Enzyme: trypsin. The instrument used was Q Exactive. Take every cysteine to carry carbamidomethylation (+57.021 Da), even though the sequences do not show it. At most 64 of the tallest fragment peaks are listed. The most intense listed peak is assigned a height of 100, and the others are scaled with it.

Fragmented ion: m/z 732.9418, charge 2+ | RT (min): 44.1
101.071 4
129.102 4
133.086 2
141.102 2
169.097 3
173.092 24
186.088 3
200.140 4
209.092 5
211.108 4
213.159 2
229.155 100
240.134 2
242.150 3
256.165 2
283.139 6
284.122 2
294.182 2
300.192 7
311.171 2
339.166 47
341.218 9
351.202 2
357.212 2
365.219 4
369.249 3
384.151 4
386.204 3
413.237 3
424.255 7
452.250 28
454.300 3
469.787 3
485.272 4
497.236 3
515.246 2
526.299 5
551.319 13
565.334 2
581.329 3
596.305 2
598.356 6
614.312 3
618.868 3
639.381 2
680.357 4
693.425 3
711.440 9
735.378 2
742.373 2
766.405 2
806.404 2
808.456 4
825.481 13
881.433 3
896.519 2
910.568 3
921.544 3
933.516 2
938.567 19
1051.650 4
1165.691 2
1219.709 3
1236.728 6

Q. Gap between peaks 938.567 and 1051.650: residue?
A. The two peaks differ by 113.083; this matches leucine or isoleucine (L/I), residue mass 113.084.

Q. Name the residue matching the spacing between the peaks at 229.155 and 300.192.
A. For a gap of 71.037, the match is alanine (A), with residue mass 71.037.

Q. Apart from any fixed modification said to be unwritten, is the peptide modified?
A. No, there is none to report.

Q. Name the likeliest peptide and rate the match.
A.
- KEVQLINIINAPL, near certain

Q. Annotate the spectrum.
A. 101.071 imm Q, 141.102 internal AP-CO, 169.097 internal AP, 186.088 internal NA, 229.155 y2, 240.134 b2-H2O, 242.150 internal QL, 283.139 internal NAP, 300.192 y3, 341.218 internal VQL, 357.212 b3, 454.300 internal VQLI, 469.787 b8 2+, 485.272 b4, 581.329 b5-NH3, 598.356 b5, 618.868 b11 2+, 693.425 b6-H2O, 711.440 b6, 808.456 b7-NH3, 825.481 b7, 910.568 a8, 921.544 b8-NH3, 938.567 b8, 1051.650 b9, 1165.691 b10, 1219.709 b11-NH3, 1236.728 b11

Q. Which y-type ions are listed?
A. y2 and y3.

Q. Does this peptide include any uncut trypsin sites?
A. Missed cleavage count: 1; located after K1.